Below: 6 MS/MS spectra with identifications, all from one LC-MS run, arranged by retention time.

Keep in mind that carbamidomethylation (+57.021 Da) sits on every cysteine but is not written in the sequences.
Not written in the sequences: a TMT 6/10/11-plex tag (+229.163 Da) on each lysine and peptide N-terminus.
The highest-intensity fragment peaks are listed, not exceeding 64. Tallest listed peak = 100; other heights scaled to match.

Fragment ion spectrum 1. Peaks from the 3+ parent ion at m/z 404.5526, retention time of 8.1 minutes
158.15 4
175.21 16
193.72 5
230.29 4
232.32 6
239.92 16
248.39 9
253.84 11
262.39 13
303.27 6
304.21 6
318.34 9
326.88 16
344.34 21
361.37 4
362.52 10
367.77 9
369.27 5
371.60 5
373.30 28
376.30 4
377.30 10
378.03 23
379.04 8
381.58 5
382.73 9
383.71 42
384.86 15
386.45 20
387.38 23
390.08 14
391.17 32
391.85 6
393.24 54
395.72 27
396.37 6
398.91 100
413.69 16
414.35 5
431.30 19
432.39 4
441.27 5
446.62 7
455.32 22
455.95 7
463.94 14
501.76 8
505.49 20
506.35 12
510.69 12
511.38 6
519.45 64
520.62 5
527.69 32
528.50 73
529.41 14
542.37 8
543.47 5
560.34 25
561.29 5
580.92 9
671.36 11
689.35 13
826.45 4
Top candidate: RHEEQQR
Reliability: 99%
Molecular formula: C46[13C]4H83N18[15N]O16; Bond coverage: 6 of 6; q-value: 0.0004
Labelled peaks:
158.15: y1-NH3
175.21: y1
193.72: b1²⁺
262.39: b2²⁺
303.27: y2
326.88: b3²⁺
386.45: b1
391.17: b4²⁺
398.91: p-H2O³⁺
413.69: y6²⁺
431.30: y3
432.39: y3 13C
455.32: b5²⁺
519.45: b6²⁺
542.37: y4-H2O
560.34: y4
561.29: y4 13C
689.35: y5
826.45: y6

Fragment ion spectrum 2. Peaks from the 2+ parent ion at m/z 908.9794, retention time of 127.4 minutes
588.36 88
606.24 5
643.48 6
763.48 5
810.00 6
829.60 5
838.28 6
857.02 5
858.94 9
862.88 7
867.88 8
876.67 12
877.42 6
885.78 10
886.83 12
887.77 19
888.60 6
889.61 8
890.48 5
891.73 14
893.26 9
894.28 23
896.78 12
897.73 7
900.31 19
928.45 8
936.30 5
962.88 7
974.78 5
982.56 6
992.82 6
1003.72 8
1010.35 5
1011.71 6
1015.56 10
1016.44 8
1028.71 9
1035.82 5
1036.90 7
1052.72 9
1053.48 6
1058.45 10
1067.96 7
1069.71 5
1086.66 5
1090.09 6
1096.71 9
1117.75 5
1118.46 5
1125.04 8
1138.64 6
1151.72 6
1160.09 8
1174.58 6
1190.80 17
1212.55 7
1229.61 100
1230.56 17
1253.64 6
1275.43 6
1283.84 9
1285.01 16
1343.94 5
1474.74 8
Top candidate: LNWWVSVDPTSQR
Reliability: 98%
Molecular formula: C80[13C]4H126N21[15N]O23; Bond coverage: 6 of 12; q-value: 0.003
Labelled peaks:
588.36: y5
643.48: b3
829.60: b4
900.31: p-H2O²⁺
928.45: b5
1015.56: b6
1016.44: b6 13C
1086.66: a7
1096.71: b7-H2O
1174.58: y10
1212.55: b8-NH3
1229.61: b8
1230.56: b8 13C
1474.74: y12

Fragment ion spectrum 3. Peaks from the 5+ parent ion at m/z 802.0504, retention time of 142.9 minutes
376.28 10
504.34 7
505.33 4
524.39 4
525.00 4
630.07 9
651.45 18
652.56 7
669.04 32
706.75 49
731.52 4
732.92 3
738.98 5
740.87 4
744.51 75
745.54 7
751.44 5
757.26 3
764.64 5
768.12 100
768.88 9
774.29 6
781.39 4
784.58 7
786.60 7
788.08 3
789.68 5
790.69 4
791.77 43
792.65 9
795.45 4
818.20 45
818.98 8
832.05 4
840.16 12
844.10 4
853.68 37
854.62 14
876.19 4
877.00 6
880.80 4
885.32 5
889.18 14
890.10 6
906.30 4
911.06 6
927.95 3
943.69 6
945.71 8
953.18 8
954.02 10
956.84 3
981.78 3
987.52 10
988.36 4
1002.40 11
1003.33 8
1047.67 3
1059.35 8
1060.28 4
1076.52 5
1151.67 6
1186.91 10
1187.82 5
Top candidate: KEQGVLTGMNETSAVIIAAPQNFTPSVIFQK
Reliability: 90%
Molecular formula: C172[13C]12H300N41[15N]3O52S; Bond coverage: 10 of 30; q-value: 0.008
Labelled peaks:
376.28: y1
504.34: y2
651.45: y3
652.56: y3 13C
764.64: y4
818.20: y12²⁺
853.68: y13²⁺
889.18: y14²⁺
945.71: y15²⁺
953.18: b14²⁺
1002.40: y16²⁺ or b15²⁺
1047.67: y7
1186.91: b19²⁺

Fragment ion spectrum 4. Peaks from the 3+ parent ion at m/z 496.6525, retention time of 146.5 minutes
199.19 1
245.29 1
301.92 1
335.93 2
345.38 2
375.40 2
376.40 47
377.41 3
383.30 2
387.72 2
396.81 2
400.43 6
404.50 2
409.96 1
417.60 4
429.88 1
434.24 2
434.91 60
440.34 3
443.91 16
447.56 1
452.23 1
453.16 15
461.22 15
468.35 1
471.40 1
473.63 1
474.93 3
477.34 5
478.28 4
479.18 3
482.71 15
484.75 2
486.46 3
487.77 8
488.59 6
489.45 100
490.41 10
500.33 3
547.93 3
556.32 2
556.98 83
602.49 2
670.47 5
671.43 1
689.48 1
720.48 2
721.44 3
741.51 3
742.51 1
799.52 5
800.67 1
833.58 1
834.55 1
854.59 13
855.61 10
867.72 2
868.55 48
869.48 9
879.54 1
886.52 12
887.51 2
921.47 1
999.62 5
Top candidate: LDVLESLIK
Reliability: 99%
Molecular formula: C63[13C]8H124N12[15N]2O19; Bond coverage: 5 of 8; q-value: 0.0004
Labelled peaks:
335.93: b4²⁺
345.38: y4²⁺
376.40: y1
377.41: y1 13C
400.43: b5²⁺
434.91: b6-H2O²⁺
440.34: b2-H2O
443.91: b6²⁺
489.45: y2
490.41: y2 13C
500.33: b7²⁺
547.93: b8-H2O²⁺
556.98: b8²⁺
670.47: b4
671.43: b4 13C
689.48: y4
799.52: b5
800.67: b5 13C
868.55: b6-H2O
869.48: b6-H2O 13C
886.52: b6
887.51: b6 13C
999.62: b7

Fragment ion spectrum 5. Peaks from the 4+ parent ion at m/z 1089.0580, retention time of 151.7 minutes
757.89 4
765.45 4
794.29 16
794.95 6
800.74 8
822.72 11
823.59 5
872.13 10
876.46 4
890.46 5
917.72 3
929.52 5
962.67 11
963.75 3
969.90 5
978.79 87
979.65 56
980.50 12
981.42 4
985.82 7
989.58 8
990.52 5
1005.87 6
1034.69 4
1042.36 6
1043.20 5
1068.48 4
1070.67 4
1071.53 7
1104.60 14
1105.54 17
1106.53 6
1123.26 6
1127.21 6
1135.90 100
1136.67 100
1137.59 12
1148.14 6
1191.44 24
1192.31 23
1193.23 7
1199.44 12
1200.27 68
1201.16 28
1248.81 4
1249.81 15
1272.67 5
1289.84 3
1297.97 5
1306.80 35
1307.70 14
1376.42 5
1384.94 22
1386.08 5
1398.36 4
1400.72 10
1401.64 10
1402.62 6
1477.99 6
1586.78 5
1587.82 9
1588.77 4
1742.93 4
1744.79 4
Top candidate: ALEAFDLDPAQWGVNVQPYSGSPANLAVYTALLQPHDR
Reliability: 90%
Molecular formula: C195[13C]4H299N50[15N]O59; Bond coverage: 11 of 37; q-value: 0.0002
Labelled peaks:
765.45: y6
794.29: y22-H2O³⁺ or b12²⁺
822.72: b13²⁺
872.13: b14²⁺
876.46: b6
978.79: b16²⁺
989.58: b7
990.52: b7 13C
1104.60: b8
1135.90: y21²⁺
1199.44: y22²⁺
1272.67: b10
1400.72: b11
1401.64: b11 13C
1586.78: b12
1742.93: b14

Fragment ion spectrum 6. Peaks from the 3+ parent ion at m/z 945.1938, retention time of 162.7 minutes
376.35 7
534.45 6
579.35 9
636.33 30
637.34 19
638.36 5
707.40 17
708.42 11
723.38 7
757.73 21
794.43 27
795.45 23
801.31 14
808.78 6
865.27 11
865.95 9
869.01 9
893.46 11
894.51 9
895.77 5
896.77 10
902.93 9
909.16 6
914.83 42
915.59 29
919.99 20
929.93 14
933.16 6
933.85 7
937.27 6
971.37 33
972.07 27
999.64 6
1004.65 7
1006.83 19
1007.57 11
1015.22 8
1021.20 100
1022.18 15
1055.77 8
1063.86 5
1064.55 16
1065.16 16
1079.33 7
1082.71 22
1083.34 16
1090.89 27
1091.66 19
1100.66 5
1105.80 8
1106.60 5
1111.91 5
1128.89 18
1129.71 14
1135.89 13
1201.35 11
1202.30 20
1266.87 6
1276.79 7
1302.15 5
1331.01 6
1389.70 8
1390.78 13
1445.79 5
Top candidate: LVLPIAYEFNPELVLVSAGFDAAR
Reliability: 90%
Molecular formula: C131[13C]4H210N29[15N]O36; Bond coverage: 8 of 23; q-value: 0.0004
Labelled peaks:
579.35: y5
636.33: y6
707.40: y7
794.43: y8
865.27: b13²⁺
893.46: y9
909.16: y17-H2O²⁺
914.83: b14²⁺
971.37: b15²⁺
1064.55: b17²⁺
1082.71: y20-H2O²⁺
1090.89: b18-H2O²⁺
1105.80: y11
1106.60: y11 13C
1389.70: b10

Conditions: organism=Homo sapiens. Digestion of the proteins employed trypsin. Data were collected with CID fragmentation on Orbitrap Fusion Lumos. MS2 resolution: low (0.5 m/z tolerance).